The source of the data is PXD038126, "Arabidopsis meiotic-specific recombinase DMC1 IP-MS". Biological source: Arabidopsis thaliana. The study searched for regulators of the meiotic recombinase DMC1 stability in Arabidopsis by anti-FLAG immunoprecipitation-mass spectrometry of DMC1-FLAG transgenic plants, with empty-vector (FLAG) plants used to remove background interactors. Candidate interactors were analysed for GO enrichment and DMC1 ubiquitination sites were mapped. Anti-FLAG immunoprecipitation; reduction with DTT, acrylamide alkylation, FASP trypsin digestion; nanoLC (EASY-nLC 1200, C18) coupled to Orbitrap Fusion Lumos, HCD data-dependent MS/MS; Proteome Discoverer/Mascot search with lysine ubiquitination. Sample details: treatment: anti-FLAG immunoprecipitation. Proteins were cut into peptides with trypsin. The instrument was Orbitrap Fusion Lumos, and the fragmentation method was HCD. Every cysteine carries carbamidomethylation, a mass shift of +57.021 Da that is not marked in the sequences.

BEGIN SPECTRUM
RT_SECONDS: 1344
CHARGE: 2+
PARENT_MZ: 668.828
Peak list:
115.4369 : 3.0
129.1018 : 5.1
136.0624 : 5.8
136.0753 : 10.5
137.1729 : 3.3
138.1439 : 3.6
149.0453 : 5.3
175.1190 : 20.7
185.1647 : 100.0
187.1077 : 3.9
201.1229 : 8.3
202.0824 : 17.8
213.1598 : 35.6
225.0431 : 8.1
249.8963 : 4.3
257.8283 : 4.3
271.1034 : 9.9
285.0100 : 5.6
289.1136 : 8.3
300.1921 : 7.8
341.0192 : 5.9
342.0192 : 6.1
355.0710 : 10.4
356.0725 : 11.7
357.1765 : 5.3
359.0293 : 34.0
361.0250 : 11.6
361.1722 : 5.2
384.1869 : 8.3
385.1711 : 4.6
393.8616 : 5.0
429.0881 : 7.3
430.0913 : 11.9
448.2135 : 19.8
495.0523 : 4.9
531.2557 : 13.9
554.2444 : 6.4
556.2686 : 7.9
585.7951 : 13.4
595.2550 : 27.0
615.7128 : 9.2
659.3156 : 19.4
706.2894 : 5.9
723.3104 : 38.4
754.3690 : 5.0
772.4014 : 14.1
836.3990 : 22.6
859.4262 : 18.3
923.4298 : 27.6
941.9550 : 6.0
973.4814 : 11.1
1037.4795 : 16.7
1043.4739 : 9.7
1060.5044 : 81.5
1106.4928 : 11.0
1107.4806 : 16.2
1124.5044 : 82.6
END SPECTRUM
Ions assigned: 175.1190 (y1), 448.2135 (y4), 595.2550 (y5), 723.3104 (y6), 836.3990 (y7), 923.4298 (y8), 1037.4795 (y9), 1124.5044 (y10), 213.1598 (b2), 300.1921 (b3), 531.2557 (y5-CH4SO), 659.3156 (y6-CH4SO), 706.2894 (y6-NH3), 772.4014 (y7-CH4SO), 859.4262 (y8-CH4SO), 1060.5044 (y10-CH4SO), 1106.4928 (y10-H2O), 1107.4806 (y10-NH3), 554.2444 (y10-NH3(2+)), 185.1647 (a2), 187.1077 (int VS), 201.1229 (int SL), 202.0824 (int SN), 271.1034 (int SNS-H2O), 289.1136 (int SNS)
Proposed peptide: LVSNSLQM(ox)GTDR, firm
PTMs: oxidation on M8
Theoretical neutral mass: 1335.6453 Da
Explained intensity: 71%
Cleavages seen: 8 of 11
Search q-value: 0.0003
Neutral mass: 1335.641 Da
Order not fixed by the main ion series: L1-V2, G9-D11